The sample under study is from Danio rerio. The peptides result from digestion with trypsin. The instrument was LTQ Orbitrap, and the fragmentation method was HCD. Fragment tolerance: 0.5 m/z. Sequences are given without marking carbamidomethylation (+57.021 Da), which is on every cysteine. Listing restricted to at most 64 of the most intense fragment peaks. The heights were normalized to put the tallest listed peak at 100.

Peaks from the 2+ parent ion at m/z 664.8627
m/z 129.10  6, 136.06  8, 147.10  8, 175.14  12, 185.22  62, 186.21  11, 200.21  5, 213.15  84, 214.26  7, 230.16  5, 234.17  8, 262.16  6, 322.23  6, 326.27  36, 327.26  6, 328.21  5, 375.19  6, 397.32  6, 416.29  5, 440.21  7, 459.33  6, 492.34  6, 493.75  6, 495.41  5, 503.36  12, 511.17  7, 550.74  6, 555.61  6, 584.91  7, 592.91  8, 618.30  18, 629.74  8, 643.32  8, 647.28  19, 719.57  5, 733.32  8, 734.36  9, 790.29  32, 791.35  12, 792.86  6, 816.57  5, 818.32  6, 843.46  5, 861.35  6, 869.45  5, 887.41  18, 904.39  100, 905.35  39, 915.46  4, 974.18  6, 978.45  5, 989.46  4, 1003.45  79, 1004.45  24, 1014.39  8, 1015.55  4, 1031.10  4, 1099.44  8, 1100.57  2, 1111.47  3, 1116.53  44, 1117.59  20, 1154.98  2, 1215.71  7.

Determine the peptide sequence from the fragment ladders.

The precursor ion at m/z 664.8627 carries charge 2+, so its neutral mass is 1327.711 Da.

y ladder (C-terminus first), start = water + proton (19.018):
y1 175.14: +156.12 = R
y2 262.16: +87.02 = S
y3 375.19: +113.03 = L/I
y4 503.36: +128.17 = K/Q
y5 618.30: +114.94 = D
y6 733.32: +115.02 = D
y7 790.29: +56.97 = G
y8 904.39: +114.10 = N
y9 1003.45: +99.06 = V
y10 1116.53: +113.08 = L/I
y11 1215.71: +99.18 = V
From the end of the y ladder to the whole peptide (MH+): 113.01 = L/I

b ladder, read from the N-terminal end, beginning with a proton (1.007):
b2 213.15: +212.14 = maybe D + P, or L/I + V; order not shown
b3 326.27: +113.12 = L/I

LVIVNGDDQLSR is the matched peptide, and its calculated mass is 1327.710 Da. Note that the steps do not separate L from I or K from Q.

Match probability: 0.99
Fragment matches: y1 at 175.14 | a2 at 185.22 | b2 at 213.15 | y2 at 262.16 | b3 at 326.27 | y3 at 375.19 | a4 at 397.32 | y4 at 503.36 | y5 at 618.30 | y6 at 733.32 | y7 at 790.29 | y7 M+1 at 791.35 | y8-NH3 at 887.41 | y8 at 904.39 | y8 M+1 at 905.35 | y9 at 1003.45 | y9 M+1 at 1004.45 | y10-NH3 at 1099.44 | y10-NH3 M+1 at 1100.57 | y10 at 1116.53 | y10 M+1 at 1117.59 | y11 at 1215.71